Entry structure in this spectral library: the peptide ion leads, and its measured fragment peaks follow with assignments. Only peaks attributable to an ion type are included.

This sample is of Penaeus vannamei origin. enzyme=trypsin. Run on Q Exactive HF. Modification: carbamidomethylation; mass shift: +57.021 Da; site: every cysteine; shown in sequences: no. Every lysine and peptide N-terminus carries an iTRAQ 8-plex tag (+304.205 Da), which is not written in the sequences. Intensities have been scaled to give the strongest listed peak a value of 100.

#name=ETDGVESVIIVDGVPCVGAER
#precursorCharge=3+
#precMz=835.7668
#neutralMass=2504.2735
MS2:
102.055 5.8% = imm(E)
157.097 3.6% = internal GV
158.092 3.6% = y1-NH3
175.119 28.8% = y1
185.164 5.3% = internal VI-CO
199.071 7.5% = internal TD-H2O
199.180 5.6% = internal II-CO
213.159 4.1% = internal VI
217.081 3.5% = internal TD
227.174 4.3% = internal II
258.088 7.2% = internal PC
272.123 7.4% = internal DGV
357.159 3.8% = internal VPC
385.206 3.7% = internal IVDG
394.690 10.3% = y7²⁺
432.217 9.8% = y4
434.253 13.8% = b1
531.287 4.9% = y5
650.324 8.1% = b3
691.317 4.4% = y6
707.349 15.4% = b4
771.346 5.2% = y7-NH3
788.371 100.0% = y7
806.417 20.3% = b5
887.433 5.3% = y8
935.458 12.4% = b6
944.461 36.8% = y9
1004.482 32.9% = b7-H2O
1022.491 20.5% = b7
1059.485 22.2% = y10
1093.557 3.3% = a8
1103.552 16.1% = b8-H2O
1121.559 32.2% = b8
1158.556 20.3% = y11
1234.643 24.3% = b9
1271.644 9.1% = y12
1347.724 3.4% = b10
1348.737 3.6% = b10+i
Posterior probability: 0.99